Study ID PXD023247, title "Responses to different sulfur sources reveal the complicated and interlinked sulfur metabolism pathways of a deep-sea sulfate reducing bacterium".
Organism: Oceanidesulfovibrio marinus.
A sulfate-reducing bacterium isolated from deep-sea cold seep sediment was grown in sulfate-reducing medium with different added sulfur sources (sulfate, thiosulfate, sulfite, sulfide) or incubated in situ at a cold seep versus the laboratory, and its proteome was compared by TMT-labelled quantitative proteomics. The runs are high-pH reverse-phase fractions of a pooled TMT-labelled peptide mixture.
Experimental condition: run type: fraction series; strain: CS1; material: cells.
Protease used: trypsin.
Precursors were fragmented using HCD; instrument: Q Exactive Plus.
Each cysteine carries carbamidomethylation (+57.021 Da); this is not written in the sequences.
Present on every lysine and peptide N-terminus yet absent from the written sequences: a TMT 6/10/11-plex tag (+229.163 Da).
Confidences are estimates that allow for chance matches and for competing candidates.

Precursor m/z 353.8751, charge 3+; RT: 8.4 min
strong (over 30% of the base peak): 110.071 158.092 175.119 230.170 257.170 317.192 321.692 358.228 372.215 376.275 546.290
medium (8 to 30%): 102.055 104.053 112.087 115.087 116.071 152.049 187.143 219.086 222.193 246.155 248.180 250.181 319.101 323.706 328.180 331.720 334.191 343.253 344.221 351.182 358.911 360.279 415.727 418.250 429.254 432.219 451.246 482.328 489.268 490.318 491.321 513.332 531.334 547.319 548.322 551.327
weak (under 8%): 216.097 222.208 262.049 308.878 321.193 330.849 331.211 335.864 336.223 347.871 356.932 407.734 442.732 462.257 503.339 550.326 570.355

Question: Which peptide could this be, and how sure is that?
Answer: LREDAAR
Probability correct: 99%

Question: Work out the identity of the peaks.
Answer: 175.12 is y1 | 246.16 is y2 | 317.19 is y3 | 432.22 is y4 | 343.25 is b1 | 250.18 is b2(2+) | 372.22 is b4(2+) | 407.73 is b5(2+) | 158.09 is y1-NH3 | 482.33 is b2-NH3 | 347.87 is prec-H2O(3+) | 102.06 is imm E | 112.09 is imm R-NH3 | 230.17 is intact tag

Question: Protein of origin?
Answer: AMP-binding protein (E8L03_16670, A0ABX6NLF6), residues 537 to 543 (not unique: other genes encoding it, 1).

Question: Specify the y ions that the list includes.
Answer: y1, y2, y3 and y4.

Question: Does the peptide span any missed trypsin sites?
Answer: Missed sites: 1, after R2.